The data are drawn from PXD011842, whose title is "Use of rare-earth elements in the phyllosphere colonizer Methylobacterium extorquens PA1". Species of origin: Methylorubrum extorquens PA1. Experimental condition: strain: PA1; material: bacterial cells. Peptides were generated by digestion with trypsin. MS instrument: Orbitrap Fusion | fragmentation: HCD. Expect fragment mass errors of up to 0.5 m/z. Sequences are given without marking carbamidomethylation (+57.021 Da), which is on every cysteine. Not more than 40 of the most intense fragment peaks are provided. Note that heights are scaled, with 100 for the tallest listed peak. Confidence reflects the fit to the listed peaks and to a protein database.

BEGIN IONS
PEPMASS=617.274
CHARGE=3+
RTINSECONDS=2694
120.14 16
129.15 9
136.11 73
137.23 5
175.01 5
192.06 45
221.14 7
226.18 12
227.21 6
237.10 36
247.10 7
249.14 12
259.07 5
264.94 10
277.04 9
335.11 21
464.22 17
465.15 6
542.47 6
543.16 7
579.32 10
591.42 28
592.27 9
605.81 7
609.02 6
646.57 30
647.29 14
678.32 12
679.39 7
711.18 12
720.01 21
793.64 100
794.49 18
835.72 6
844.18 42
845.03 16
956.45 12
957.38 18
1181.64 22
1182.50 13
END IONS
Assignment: YTFEQPKYDVDECR 99%
Calculated monoisotopic mass: 1848.7989 Da | Intensity explained: 71% | Backbone bonds with an ion: 11 of 13 | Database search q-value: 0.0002
What each peak is: 175.01 is y1, 335.11 is y2, 464.22 is y3, 579.32 is y4, 678.32 is y5, 956.45 is y7, 543.16 is y8²⁺, 1181.64 is y9, 591.42 is y9²⁺, 720.01 is y11²⁺, 793.64 is y12²⁺, 844.18 is y13²⁺, 264.94 is b2, 646.57 is y10-H2O²⁺, 247.10 is b2-H2O, 237.10 is a2, 711.18 is y11-H2O²⁺ or y11-NH3²⁺, 120.14 is imm F, 136.11 is imm Y, 465.15 is y3 isotope, 679.39 is y5 isotope, 1182.50 is y9 isotope